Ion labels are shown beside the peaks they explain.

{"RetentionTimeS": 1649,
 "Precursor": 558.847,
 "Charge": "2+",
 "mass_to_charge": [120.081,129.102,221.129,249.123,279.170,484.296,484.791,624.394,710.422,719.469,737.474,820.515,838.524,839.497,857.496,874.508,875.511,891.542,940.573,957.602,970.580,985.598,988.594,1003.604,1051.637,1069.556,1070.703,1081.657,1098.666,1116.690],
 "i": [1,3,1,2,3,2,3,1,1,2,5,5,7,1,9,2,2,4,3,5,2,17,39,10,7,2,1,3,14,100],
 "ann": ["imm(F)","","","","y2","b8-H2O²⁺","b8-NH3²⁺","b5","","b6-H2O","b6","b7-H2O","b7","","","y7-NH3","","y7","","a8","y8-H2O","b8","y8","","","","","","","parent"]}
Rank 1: KPNRKLTFL (confidence 0.99)
Chemical formula: C52H89N15O12
Calculated mass: 1115.6815 Da
Intensity explained: 77%
Bonds covered: 6 of 8
Protein: Regulation of nuclear pre-mRNA domain-containing protein 1A (RPRD1A, Q96P16)
Precursor neutral mass: 1115.679 Da
Order taken from the database: N3-K5

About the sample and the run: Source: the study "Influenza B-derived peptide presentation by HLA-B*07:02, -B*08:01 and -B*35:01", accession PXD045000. Origin (species): Homo sapiens. Conditions of this sample: strain: C1R.B*07:02; material: B-lymphoblastoid cells; genotype: transfected with HLA-B*07:02; treatment: uninfected; extract: HLA class I peptides immunopurified with W6/32 antibody; fraction: pool 1. Enzyme: none (no digestion step). For these measurements the instrument was Q Exactive.